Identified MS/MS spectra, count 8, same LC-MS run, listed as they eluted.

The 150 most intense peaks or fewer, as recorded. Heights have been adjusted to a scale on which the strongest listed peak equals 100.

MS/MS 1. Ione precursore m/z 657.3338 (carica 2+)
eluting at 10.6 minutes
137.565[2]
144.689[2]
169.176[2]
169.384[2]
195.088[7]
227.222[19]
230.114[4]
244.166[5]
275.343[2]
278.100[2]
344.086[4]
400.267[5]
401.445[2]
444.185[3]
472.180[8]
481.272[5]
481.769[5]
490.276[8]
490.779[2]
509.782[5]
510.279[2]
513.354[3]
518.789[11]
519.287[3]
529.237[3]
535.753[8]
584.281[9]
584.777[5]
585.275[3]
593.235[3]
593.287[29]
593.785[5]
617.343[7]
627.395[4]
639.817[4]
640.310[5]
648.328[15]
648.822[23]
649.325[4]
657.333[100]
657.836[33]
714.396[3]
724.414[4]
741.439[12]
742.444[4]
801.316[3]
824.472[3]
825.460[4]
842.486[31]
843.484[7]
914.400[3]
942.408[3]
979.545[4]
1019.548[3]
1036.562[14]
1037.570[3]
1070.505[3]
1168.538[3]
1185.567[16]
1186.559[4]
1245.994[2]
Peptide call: KC[+45.9877]GHTNNLRPK, fairly high
Protein match: Ubiquitin-ribosomal protein eL40 fusion protein (uba52, Q3B7P7)
Position in protein: 114-124
Organism: Danio rerio
Identified fragments: 195.088 (int GH) | 244.166 (y2) | 278.100 (b2) | 344.086 (int C[+45.9877]GH) | 400.267 (y3) | 444.185 (a4) | 472.180 (b4) | 481.272 (y8-H2O(2+)) | 481.769 (y8-H2O(2+) isotope) | 490.276 (y8(2+)) | 490.779 (y8(2+) isotope) | 509.782 (y9-H2O(2+)) | 510.279 (y9-H2O(2+) isotope) | 513.354 (y4) | 518.789 (y9(2+)) | 519.287 (y9(2+) isotope) | 535.753 (b9(2+)) | 584.281 (b10(2+)) | 584.777 (b10(2+) isotope) | 585.275 (b10(2+) 2nd isotope) | 593.287 (y10(2+)) | 593.785 (y10(2+) isotope) | 627.395 (y5) | 648.328 (precursor-H2O(2+)) | 648.822 (precursor-NH3(2+)) | 649.325 (precursor-NH3(2+) isotope) | 657.333 (precursor(2+)) | 657.836 (precursor(2+) isotope) | 724.414 (y6-NH3) | 741.439 (y6) | 742.444 (y6 isotope) | 801.316 (b7) | 824.472 (y7-H2O) | 825.460 (y7-NH3) | 842.486 (y7) | 843.484 (y7 isotope) | 914.400 (b8) | 979.545 (y8) | 1019.548 (y9-NH3) | 1036.562 (y9) | 1037.570 (y9 isotope) | 1070.505 (b9) | 1168.538 (y10-NH3) | 1185.567 (y10)

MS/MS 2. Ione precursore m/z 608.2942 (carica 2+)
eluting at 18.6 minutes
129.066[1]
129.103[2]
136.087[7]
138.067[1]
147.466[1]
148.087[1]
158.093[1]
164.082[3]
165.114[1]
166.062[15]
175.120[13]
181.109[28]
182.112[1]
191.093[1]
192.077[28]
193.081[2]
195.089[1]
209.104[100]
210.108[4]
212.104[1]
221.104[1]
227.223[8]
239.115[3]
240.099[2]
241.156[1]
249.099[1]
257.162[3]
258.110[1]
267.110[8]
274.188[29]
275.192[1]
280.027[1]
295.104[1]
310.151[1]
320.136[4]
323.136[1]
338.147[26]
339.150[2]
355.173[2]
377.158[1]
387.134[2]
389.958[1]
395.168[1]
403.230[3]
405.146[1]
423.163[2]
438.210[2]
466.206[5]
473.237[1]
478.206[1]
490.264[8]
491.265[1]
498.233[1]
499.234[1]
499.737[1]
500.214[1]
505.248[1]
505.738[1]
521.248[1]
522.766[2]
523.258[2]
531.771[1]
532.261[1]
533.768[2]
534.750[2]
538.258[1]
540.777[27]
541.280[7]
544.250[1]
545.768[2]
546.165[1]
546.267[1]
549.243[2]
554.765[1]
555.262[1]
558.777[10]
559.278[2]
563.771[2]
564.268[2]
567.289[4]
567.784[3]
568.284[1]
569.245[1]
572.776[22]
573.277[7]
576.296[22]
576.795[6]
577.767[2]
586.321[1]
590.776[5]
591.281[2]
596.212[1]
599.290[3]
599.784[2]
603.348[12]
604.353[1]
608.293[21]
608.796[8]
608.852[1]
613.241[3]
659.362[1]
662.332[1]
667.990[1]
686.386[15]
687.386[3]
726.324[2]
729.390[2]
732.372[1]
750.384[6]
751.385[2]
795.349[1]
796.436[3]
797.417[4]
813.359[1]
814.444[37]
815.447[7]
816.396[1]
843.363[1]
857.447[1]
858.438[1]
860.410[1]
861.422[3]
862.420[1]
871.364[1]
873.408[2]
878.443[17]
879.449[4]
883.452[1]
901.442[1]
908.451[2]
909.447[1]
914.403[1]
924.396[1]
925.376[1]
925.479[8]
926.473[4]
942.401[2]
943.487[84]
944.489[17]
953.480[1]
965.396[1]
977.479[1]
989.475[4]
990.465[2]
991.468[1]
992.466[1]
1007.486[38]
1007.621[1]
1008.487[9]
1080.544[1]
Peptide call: AHEQM(ox)LSEVR, high
Theoretical neutral mass: 1214.5714 Da
Protein match: Myosin-9a isoform X1 (myh9a, A0A8M2BD16)
Position in protein: 1186-1195
Organism: Danio rerio
Identified fragments: 158.093 (y1-NH3) | 175.120 (y1) | 181.109 (a2) | 182.112 (a2 isotope) | 191.093 (b2-H2O) | 209.104 (b2) | 210.108 (b2 isotope) | 239.115 (int HE-CO) | 240.099 (int EQ-H2O) | 249.099 (int HE-H2O) | 257.162 (y2-NH3) | 258.110 (int EQ) | 267.110 (int HE) | 274.188 (y2) | 275.192 (y2 isotope) | 310.151 (a3) | 320.136 (b3-H2O) | 338.147 (b3) | 339.150 (b3 isotope) | 377.158 (int HEQ-H2O) | 387.134 (int EQM(ox)-H2O) | 395.168 (int HEQ) | 403.230 (y3) | 405.146 (int EQM(ox)) | 438.210 (a4) | 466.206 (b4) | 473.237 (y4-NH3) | 490.264 (y4) | 491.265 (y4 isotope) | 540.777 (y9-CH4SO(2+)) | 541.280 (y9-CH4SO(2+) isotope) | 549.243 (b5-CH4SO) | 563.771 (y9-H2O(2+)) | 564.268 (y9-NH3(2+)) | 572.776 (y9(2+)) | 573.277 (y9(2+) isotope) | 576.296 (precursor-CH4SO(2+)) | 576.795 (precursor-CH4SO(2+) isotope) | 586.321 (y5-NH3) | 596.212 (b5-NH3) | 599.290 (precursor-H2O(2+)) | 599.784 (precursor-NH3(2+)) | 603.348 (y5) | 604.353 (y5 isotope) | 608.293 (precursor(2+)) | 608.796 (precursor(2+) isotope) | 613.241 (b5) | 662.332 (b6-CH4SO) | 686.386 (y6-CH4SO) | 687.386 (y6-CH4SO isotope) | 726.324 (b6) | 732.372 (y6-H2O) | 750.384 (y6) | 751.385 (y6 isotope) | 795.349 (b7-H2O) | 813.359 (b7) | 814.444 (y7-CH4SO) | 815.447 (y7-CH4SO isotope) | 861.422 (y7-NH3) | 862.420 (y7-NH3 isotope) | 878.443 (y7) | 879.449 (y7 isotope) | 914.403 (a8) | 924.396 (b8-H2O) | 925.376 (b8-NH3) | 942.401 (b8) | 943.487 (y8-CH4SO) | 944.489 (y8-CH4SO isotope) | 989.475 (y8-H2O) | 990.465 (y8-NH3) | 991.468 (y8-NH3 isotope) | 1007.486 (y8) | 1008.487 (y8 isotope) | 1080.544 (y9-CH4SO)

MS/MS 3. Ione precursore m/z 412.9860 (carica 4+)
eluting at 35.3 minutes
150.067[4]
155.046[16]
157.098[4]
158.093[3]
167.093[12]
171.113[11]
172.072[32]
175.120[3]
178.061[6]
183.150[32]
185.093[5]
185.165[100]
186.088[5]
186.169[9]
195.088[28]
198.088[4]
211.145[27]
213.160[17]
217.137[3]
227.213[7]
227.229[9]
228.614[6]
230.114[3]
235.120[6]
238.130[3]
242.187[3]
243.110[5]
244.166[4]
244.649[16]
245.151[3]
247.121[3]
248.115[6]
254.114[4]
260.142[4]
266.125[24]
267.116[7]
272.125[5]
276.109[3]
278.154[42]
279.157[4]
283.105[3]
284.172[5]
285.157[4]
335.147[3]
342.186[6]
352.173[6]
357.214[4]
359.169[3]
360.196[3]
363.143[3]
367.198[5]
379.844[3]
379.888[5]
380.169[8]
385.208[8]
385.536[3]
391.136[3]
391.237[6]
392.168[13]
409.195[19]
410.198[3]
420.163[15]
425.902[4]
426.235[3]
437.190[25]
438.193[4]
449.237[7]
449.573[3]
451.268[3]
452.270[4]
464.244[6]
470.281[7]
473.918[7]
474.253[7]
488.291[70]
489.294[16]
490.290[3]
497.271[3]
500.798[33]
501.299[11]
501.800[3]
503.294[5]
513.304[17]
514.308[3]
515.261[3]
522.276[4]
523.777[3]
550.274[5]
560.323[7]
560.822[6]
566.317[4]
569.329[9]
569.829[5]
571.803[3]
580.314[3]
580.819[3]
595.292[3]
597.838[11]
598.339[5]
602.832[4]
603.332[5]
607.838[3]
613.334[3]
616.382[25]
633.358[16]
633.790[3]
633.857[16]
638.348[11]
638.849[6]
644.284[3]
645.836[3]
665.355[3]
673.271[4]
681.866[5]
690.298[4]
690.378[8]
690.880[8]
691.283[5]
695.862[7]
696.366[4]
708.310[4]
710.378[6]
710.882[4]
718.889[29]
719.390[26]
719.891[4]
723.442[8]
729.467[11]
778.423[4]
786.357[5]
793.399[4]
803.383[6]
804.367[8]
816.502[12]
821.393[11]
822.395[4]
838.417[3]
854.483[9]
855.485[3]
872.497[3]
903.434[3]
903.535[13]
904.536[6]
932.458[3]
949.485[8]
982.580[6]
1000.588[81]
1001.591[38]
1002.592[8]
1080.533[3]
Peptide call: VLGNAGHPSSLKPIMK, high
Theoretical neutral mass: 1647.9130 Da
Protein match: Vitellogenin 2 (vtg2, Q1MTC4)
Position in protein: 483-498
Organism: Danio rerio
Identified fragments: 157.098 (int PS-CO) | 158.093 (int NA-CO) | 167.093 (int GH-CO) | 171.113 (int LG) | 172.072 (int GN) | 183.150 (int PI-CO) | 185.093 (int PS) | 185.165 (a2) | 186.088 (int NA) | 186.169 (a2 isotope) | 195.088 (int GH) | 211.145 (int PI) | 213.160 (b2) | 235.120 (int HP) | 242.187 (a3) | 243.110 (int GNA) | 244.649 (y4(2+)) | 245.151 (y4(2+) isotope) | 254.114 (int PSS-H2O) | 260.142 (y2-H2O) | 266.125 (int AGH) | 272.125 (int PSS) | 278.154 (y2) | 279.157 (y2 isotope) | 285.157 (int LGN) | 342.186 (int PIM) | 367.198 (b4-NH3) | 379.888 (y10(3+)) | 380.169 (int NAGH) | 385.208 (int PSSL) | 391.237 (y3) | 452.270 (y8(2+)) | 470.281 (y4-H2O) | 488.291 (y4) | 489.294 (y4 isotope) | 500.798 (y9(2+)) | 501.299 (y9(2+) isotope) | 501.800 (y9(2+) 2nd isotope) | 513.304 (int PSSLK) | 514.308 (int PSSLK isotope) | 560.323 (y10-H2O(2+)) | 560.822 (y10-H2O(2+) isotope) | 569.329 (y10(2+)) | 569.829 (y10(2+) isotope) | 597.838 (y11(2+)) | 598.339 (y11(2+) isotope) | 616.382 (y5) | 633.358 (y12(2+)) | 633.857 (y12(2+) isotope) | 681.866 (y13-NH3(2+)) | 690.378 (y13(2+)) | 690.880 (y13(2+) isotope) | 710.378 (y14-NH3(2+)) | 710.882 (y14-NH3(2+) isotope) | 718.889 (y14(2+)) | 719.390 (y14(2+) isotope) | 719.891 (y14(2+) 2nd isotope) | 729.467 (y6) | 816.502 (y7) | 903.434 (b10-NH3) | 903.535 (y8) | 904.536 (y8 isotope) | 982.580 (y9-H2O) | 1000.588 (y9) | 1001.591 (y9 isotope) | 1002.592 (y9 2nd isotope)

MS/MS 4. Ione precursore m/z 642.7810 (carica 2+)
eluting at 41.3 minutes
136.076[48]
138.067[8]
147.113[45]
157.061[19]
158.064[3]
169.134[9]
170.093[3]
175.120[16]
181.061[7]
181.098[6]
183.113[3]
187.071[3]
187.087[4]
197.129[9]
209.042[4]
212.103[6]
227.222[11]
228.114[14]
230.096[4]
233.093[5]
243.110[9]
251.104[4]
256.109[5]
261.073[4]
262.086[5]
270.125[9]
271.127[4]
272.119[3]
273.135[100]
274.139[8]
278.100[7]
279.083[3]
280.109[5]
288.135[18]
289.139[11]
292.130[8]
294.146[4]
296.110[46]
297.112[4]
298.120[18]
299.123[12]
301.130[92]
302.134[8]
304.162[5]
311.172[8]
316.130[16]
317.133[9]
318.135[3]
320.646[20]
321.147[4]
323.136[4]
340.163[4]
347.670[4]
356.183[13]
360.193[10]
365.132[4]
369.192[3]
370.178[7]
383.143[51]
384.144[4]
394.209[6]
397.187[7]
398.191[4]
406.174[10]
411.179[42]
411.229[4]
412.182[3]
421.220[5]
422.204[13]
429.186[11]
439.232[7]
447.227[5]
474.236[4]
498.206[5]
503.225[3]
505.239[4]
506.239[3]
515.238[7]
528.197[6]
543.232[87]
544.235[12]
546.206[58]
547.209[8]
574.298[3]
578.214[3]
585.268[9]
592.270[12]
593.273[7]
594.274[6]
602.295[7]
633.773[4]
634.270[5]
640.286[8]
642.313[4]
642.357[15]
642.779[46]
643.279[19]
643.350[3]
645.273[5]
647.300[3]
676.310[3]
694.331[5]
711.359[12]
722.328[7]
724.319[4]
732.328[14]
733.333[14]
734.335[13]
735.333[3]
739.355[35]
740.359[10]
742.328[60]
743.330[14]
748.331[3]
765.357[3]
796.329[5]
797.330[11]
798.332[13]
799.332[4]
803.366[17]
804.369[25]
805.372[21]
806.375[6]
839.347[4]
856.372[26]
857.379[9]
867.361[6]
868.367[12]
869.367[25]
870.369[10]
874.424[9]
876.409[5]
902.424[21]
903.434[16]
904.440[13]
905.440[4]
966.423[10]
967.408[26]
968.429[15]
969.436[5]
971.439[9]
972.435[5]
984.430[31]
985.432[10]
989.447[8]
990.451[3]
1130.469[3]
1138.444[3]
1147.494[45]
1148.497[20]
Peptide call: HYQNPVYSC[+45.9877]K, fairly high
Identified fragments: 136.076 (imm(Y)) | 147.113 (y1) | 169.134 (int PV-CO) | 197.129 (int PV) | 212.103 (int NP) | 233.093 (int YS-H2O) | 243.110 (int QN) | 251.104 (int YS) | 273.135 (a2) | 274.139 (a2 isotope) | 278.100 (y2-H2O) | 279.083 (y2-NH3) | 292.130 (int YQ) | 296.110 (y2) | 297.112 (y2 isotope) | 301.130 (b2) | 302.134 (b2 isotope) | 311.172 (int NPV) | 320.646 (b5(2+)) | 321.147 (b5(2+) isotope) | 340.163 (int QNP) | 360.193 (int PVY) | 365.132 (y3-H2O) | 370.178 (b6(2+)) | 383.143 (y3) | 384.144 (y3 isotope) | 406.174 (int YQN) | 411.179 (b3-H2O) | 412.182 (b3-H2O isotope) | 429.186 (b3) | 439.232 (int QNPV) | 447.227 (int PVYS) | 474.236 (int NPVY) | 503.225 (int YQNP) | 515.238 (a4) | 528.197 (y4-H2O) | 543.232 (b4) | 544.235 (b4 isotope) | 546.206 (y4) | 547.209 (y4 isotope) | 633.773 (precursor-H2O(2+)) | 634.270 (precursor-NH3(2+)) | 640.286 (b5) | 642.779 (precursor(2+)) | 643.279 (precursor(2+) isotope) | 645.273 (y5) | 711.359 (a6) | 722.328 (b6-NH3) | 724.319 (y6-H2O) | 739.355 (b6) | 740.359 (b6 isotope) | 742.328 (y6) | 743.330 (y6 isotope) | 839.347 (y7-NH3) | 856.372 (y7) | 857.379 (y7 isotope) | 874.424 (a7) | 902.424 (b7) | 903.434 (b7 isotope) | 904.440 (b7 2nd isotope) | 905.440 (b7 3rd isotope) | 966.423 (y8-H2O) | 967.408 (y8-NH3) | 971.439 (b8-H2O) | 972.435 (b8-H2O isotope) | 984.430 (y8) | 985.432 (y8 isotope) | 989.447 (b8) | 990.451 (b8 isotope) | 1130.469 (y9-NH3) | 1138.444 (b9) | 1147.494 (y9) | 1148.497 (y9 isotope)

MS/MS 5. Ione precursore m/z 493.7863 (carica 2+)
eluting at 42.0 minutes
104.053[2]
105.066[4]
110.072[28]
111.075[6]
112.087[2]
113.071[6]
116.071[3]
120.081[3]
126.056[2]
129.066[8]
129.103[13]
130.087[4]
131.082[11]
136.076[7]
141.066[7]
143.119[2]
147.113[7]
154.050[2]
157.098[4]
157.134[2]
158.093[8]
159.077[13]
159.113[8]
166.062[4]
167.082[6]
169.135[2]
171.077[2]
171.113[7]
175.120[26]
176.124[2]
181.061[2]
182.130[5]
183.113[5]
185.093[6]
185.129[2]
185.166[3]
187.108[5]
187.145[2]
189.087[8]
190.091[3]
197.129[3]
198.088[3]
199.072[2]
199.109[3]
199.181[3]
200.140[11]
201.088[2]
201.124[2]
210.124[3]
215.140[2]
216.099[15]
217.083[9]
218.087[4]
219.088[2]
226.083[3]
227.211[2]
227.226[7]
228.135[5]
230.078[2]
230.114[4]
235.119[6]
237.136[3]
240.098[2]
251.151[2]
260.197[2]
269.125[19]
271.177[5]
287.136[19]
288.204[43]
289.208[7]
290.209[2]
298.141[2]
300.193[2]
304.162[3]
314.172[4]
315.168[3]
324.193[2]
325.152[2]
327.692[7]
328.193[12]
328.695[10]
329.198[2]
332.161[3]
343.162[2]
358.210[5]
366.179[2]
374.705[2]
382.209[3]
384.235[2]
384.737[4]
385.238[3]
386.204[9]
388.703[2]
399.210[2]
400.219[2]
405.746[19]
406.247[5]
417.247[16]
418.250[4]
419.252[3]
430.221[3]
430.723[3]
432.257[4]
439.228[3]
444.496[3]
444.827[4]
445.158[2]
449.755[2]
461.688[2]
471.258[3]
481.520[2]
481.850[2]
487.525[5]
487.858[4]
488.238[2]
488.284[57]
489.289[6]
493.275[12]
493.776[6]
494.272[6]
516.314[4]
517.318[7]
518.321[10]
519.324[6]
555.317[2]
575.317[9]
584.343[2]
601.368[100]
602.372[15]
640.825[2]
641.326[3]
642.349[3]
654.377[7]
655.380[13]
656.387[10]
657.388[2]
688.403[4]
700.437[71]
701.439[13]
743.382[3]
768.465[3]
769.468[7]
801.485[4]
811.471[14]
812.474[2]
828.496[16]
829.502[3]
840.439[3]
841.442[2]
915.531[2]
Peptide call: ASQVIAEIR, high
Theoretical neutral mass: 985.5556 Da
Protein match: Dynamin-1-like protein (dnm1l, Q7SXN5)
Position in protein: 678-686
Organism: Danio rerio
Identified fragments: 112.087 (imm(R-NH3)) | 131.082 (a2) | 141.066 (b2-H2O) | 157.134 (int IA-CO) | 158.093 (y1-NH3) | 159.077 (b2) | 175.120 (y1) | 176.124 (y1 isotope) | 185.129 (int IA) | 198.088 (int SQ-H2O) | 200.140 (int QV-CO) | 201.088 (int AE) | 216.099 (int SQ) | 228.135 (int QV) | 269.125 (b3-H2O) | 271.177 (y2-NH3) | 287.136 (b3) | 288.204 (y2) | 289.208 (y2 isotope) | 290.209 (y2 2nd isotope) | 314.172 (int IAE) | 315.168 (int SQV) | 358.210 (a4) | 386.204 (b4) | 400.219 (y3-NH3) | 405.746 (y7-H2O(2+)) | 406.247 (y7-H2O(2+) isotope) | 417.247 (y3) | 418.250 (y3 isotope) | 449.755 (y8-NH3(2+)) | 471.258 (y4-NH3) | 488.284 (y4) | 489.289 (y4 isotope) | 584.343 (y5-NH3) | 601.368 (y5) | 602.372 (y5 isotope) | 700.437 (y6) | 701.439 (y6 isotope) | 811.471 (y7-NH3) | 812.474 (y7-NH3 isotope) | 828.496 (y7) | 829.502 (y7 isotope) | 915.531 (y8)

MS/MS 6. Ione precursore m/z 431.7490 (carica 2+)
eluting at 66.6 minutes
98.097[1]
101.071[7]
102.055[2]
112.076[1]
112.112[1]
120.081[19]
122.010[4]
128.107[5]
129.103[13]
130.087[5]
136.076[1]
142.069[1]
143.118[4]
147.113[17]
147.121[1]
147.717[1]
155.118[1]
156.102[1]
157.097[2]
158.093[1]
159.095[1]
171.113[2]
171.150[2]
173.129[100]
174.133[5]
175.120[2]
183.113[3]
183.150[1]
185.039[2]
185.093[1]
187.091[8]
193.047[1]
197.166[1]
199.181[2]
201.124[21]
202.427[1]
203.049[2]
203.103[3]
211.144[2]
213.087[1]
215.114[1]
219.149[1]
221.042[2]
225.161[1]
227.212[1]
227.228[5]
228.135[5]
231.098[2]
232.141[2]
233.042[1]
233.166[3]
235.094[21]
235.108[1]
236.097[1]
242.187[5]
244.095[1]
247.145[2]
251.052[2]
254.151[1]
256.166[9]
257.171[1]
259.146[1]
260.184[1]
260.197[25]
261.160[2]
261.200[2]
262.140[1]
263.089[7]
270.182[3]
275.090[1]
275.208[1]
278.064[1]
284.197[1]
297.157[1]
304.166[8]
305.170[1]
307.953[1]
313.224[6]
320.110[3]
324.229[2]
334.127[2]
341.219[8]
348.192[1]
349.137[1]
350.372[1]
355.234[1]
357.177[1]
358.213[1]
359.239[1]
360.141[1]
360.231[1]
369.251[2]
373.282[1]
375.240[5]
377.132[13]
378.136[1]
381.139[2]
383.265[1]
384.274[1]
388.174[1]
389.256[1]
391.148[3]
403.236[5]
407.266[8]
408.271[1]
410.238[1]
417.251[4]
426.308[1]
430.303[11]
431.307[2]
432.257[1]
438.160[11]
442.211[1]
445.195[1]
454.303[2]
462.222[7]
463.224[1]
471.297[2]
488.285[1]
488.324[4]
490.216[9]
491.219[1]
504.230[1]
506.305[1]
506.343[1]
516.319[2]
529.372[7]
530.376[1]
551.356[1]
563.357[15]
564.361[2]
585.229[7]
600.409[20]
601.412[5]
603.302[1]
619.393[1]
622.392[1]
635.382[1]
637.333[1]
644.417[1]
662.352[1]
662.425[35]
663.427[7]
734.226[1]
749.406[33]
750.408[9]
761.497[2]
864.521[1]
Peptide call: IC[+45.9877]AVGIIK, fairly high
Protein match: Exportin-2 (cse1l, Q7SZC2)
Position in protein: 841-848
Organism: Danio rerio
Identified fragments: 129.103 (y1-H2O) | 130.087 (y1-NH3) | 147.113 (y1) | 228.135 (int AVG) | 235.094 (a2) | 236.097 (a2 isotope) | 242.187 (y2-H2O) | 260.197 (y2) | 261.200 (y2 isotope) | 263.089 (b2) | 270.182 (int VGI) | 284.197 (int GII) | 320.110 (int C[+45.9877]AV) | 334.127 (b3) | 341.219 (int AVGI) | 373.282 (y3) | 377.132 (int C[+45.9877]AVG) | 378.136 (int C[+45.9877]AVG isotope) | 383.265 (int VGII) | 462.222 (a5) | 463.224 (a5 isotope) | 490.216 (b5) | 491.219 (b5 isotope) | 529.372 (y5) | 530.376 (y5 isotope) | 600.409 (y6) | 601.412 (y6 isotope) | 603.302 (b6) | 749.406 (y7) | 750.408 (y7 isotope)
Probably co-isolated: TVVGVFLK/2 at m/z 431.77, with 201.124 (b2) | 407.266 (y3) | 563.357 (y5) | 662.425 (y6) | 761.497 (y7)

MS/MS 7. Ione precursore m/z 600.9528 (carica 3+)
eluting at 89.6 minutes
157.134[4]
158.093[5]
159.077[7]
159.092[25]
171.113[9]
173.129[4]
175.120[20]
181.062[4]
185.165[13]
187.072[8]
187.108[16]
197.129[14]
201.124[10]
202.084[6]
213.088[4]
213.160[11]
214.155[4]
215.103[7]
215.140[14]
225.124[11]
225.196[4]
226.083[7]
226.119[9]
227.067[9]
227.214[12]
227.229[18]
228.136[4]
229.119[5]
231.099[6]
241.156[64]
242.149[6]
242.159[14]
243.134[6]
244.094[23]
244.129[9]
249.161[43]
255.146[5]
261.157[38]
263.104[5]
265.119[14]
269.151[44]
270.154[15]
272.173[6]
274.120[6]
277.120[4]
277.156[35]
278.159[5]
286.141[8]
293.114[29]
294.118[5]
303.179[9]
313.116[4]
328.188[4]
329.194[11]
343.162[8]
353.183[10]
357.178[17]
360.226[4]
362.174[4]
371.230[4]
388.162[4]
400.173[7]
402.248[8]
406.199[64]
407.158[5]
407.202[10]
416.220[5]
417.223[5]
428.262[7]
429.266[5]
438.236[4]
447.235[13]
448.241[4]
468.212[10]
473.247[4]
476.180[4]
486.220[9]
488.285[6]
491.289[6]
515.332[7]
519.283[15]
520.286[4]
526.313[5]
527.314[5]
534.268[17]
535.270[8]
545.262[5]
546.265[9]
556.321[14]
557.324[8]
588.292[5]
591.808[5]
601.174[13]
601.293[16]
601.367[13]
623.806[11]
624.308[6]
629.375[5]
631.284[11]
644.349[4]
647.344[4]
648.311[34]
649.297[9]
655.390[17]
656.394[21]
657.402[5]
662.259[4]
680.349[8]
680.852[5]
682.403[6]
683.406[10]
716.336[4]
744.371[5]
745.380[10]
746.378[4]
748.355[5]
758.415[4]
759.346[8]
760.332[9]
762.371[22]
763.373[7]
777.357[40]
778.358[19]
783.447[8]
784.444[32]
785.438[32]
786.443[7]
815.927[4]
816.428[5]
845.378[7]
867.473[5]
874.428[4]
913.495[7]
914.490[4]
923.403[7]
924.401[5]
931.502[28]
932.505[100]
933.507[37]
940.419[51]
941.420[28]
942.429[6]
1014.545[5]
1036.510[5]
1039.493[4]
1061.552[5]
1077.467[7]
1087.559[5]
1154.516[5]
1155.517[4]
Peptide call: IYEIQDVYENSWNK, high
Theoretical neutral mass: 1799.8366 Da
Protein match: Eukaryotic translation initiation factor 3 subunit L (eif3l, Q7T2A5)
Position in protein: 87-100
Organism: Danio rerio
Identified fragments: 159.092 (imm(W)) | 244.129 (y2-NH3) | 249.161 (a2) | 261.157 (y2) | 277.156 (b2) | 278.159 (b2 isotope) | 343.162 (int QDV) | 357.178 (int IQD) | 388.162 (int NSW) | 406.199 (b3) | 407.158 (int YEN) | 407.202 (b3 isotope) | 447.235 (y3) | 448.241 (y3 isotope) | 486.220 (int EIQD) | 491.289 (a4) | 519.283 (b4) | 520.286 (b4 isotope) | 534.268 (y4) | 535.270 (y4 isotope) | 631.284 (y5-NH3) | 647.344 (b5) | 648.311 (y5) | 759.346 (y6-H2O) | 760.332 (y6-NH3) | 762.371 (b6) | 763.373 (b6 isotope) | 777.357 (y6) | 778.358 (y6 isotope) | 940.419 (y7) | 941.420 (y7 isotope) | 942.429 (y7 2nd isotope) | 1039.493 (y8) | 1154.516 (y9) | 1155.517 (y9 isotope)
Probably co-isolated: VISALLQTMEDQSNPR/3 at m/z 601.31, with 175.120 (y1) | 213.160 (b2) | 272.173 (y2) | 371.230 (b4) | 473.247 (y4) | 716.336 (y6) | 845.378 (y7) | 1077.467 (y9)

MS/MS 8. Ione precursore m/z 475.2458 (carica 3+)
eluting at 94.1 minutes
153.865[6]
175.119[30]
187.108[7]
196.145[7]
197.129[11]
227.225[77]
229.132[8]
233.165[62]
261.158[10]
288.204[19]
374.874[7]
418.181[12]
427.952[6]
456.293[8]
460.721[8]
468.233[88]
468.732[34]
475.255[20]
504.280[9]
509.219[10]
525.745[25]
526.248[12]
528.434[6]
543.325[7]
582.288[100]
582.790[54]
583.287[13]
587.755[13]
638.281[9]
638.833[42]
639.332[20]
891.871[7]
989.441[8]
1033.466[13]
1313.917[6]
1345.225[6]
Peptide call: FLLDC[+45.9877]RSSPLAR, fairly high
Protein match: Eukaryotic translation initiation factor 4E-binding protein 1 (eif4ebp1, Q6PFS8)
Position in protein: 55-66
Organism: Danio rerio
Identified fragments: 175.119 (y1) | 229.132 (y2-NH3) | 233.165 (a2) | 261.158 (b2) | 456.293 (y4) | 468.233 (y8(2+)) | 468.732 (y8(2+) isotope) | 525.745 (y9(2+)) | 526.248 (y9(2+) isotope) | 543.325 (y5) | 582.288 (y10(2+)) | 582.790 (y10(2+) isotope) | 583.287 (y10(2+) 2nd isotope) | 638.833 (y11(2+)) | 639.332 (y11(2+) isotope) | 1033.466 (y9-NH3)

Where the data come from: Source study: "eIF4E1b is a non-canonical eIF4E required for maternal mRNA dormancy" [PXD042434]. The specimen is from Danio rerio. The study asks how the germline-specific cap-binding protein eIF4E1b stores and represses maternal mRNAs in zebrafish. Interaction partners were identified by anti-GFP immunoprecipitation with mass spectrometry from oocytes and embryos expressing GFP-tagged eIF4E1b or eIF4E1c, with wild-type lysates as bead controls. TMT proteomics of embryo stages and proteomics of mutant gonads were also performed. Digested with trypsin. Frag. method: HCD.